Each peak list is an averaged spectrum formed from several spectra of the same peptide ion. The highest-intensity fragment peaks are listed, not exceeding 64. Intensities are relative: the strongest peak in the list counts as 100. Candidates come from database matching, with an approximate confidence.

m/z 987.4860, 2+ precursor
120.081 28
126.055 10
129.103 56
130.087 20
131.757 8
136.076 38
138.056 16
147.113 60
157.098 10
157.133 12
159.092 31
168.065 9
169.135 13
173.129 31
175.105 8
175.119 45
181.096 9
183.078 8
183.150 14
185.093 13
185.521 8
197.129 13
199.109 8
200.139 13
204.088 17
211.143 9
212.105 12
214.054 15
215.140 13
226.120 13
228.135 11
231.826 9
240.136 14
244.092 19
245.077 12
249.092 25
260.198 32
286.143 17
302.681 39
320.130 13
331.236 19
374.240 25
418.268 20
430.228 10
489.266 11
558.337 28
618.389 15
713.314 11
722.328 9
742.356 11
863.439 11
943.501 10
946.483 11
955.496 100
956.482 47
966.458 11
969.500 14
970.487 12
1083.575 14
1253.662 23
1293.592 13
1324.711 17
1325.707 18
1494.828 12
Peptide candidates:
1. TM[Oxidation]AC[Carbamidomethyl]GIAGLSVAADSLSAIK, carrying a sodium ion in place of a proton (+21.982 Da) at an undetermined site	near certain
Source protein: Formate acetyltransferase 1 (pflB, P09373)
Position in protein: 522-541
Annotated peaks: y1 at 147.113, y2 at 260.198, y3 at 331.236, y4 at 418.268, y6 at 618.389, y11 at 1083.575, y13 at 1253.662, y14 at 1324.711, y16 at 1494.828, y18++ at 863.439, b2 at 249.092, b3 at 320.130, y1-H2O at 129.103, y1-NH3 at 130.087, b2-CH4SO at 185.093, prec-CH4SO++ at 955.496, y14 iso1 at 1325.707

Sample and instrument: The specimen is from Escherichia coli. The method of fragmentation was HCD.